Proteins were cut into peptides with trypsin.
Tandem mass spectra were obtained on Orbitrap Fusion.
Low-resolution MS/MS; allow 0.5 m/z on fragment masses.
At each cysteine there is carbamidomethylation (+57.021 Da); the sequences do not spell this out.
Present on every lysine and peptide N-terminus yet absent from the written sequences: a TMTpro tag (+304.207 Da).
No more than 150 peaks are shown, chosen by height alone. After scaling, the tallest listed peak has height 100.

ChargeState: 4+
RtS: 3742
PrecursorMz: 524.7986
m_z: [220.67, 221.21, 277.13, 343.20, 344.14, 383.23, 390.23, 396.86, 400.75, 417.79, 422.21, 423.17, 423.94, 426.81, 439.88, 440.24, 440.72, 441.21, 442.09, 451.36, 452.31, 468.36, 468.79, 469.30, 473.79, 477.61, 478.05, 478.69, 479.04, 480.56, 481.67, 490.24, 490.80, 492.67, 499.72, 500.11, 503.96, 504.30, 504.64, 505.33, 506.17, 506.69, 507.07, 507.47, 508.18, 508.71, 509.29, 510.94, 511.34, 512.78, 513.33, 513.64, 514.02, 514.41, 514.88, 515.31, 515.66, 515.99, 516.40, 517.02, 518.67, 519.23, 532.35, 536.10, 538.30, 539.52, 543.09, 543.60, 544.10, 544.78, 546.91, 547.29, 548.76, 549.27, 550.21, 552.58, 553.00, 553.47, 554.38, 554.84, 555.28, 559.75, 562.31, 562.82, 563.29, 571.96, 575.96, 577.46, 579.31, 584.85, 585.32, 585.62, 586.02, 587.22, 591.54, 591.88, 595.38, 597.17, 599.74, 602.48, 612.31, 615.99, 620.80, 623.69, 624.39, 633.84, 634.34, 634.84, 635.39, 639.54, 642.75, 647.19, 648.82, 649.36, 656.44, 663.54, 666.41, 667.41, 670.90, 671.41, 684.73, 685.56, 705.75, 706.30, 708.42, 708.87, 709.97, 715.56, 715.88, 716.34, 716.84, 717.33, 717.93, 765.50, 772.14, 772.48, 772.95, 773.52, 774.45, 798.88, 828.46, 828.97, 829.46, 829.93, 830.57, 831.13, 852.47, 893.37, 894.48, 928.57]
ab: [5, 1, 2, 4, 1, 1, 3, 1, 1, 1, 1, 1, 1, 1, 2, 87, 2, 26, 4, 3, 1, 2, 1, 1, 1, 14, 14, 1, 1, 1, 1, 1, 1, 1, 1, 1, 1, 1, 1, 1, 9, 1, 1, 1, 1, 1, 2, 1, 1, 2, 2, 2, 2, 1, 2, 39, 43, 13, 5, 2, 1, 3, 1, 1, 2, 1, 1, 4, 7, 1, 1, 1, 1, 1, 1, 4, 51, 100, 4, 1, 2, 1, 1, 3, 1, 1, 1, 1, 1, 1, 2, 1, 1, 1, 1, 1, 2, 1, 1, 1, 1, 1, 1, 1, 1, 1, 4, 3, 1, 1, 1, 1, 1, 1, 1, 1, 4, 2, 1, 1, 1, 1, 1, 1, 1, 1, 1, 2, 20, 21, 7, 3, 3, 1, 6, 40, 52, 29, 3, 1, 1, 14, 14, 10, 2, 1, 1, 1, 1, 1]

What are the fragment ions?
220.67 y_4^2, 343.20 y_3, 440.24 y_4, 477.61 b_10^3, 515.66 b_11^3, 553.47 y_5, 554.38 y_5+i, 634.34 b_9^2, 666.41 y_6, 667.41 y_6+i, 716.34 b_10^2, 772.48 b_11^2, 828.97 b_12^2, 829.46 y_7

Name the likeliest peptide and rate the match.
GVAMHRPDVYLLPPAR
Estimated confidence: confident